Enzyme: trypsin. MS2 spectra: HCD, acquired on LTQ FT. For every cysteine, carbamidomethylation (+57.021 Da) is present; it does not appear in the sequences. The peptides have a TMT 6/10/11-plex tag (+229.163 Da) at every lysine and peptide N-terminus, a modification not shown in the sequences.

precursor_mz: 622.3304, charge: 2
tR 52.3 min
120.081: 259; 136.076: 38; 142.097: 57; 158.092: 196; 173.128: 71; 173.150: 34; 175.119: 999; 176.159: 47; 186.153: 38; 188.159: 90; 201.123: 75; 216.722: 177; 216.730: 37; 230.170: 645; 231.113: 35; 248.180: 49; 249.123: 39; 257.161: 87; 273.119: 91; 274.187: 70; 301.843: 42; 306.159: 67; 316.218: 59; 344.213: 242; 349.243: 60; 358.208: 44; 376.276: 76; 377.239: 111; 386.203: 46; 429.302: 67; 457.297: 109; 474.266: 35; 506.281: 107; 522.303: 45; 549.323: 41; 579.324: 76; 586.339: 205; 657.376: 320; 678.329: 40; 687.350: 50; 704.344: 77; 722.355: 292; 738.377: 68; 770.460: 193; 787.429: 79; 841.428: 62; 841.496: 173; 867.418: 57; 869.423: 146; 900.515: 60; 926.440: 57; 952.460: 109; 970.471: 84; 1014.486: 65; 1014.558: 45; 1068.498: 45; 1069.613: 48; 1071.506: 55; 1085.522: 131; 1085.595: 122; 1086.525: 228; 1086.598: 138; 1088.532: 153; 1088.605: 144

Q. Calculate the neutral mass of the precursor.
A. Subtract 1.00728 from the m/z and multiply the result by 2: 1242.646 Da.

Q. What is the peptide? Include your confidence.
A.
1) FEN[+0.9840]TFTVR | 0.90

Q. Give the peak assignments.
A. 120.081 is immonium F; 158.092 is y1-NH3; 175.119 is y1; 230.170 is whole tag; 257.161 is y2-NH3; 274.187 is y2; 349.243 is a1; 358.208 is y3-NH3; 377.239 is b1; 506.281 is b2; 522.303 is y4; 704.344 is b4-H2O; 722.355 is b4; 738.377 is y6; 841.428 is a5; 867.418 is y7; 869.423 is b5; 952.460 is b6-H2O; 970.471 is b6

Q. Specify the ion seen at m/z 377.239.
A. That peak, m/z 377.239, is b1: the first residue (F), charge 1+.

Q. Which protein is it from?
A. Hemocyanin type 1 (A0A7R6RYX0), residues 2230 to 2237.

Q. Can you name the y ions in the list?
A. y1, y2, y4, y6 and y7.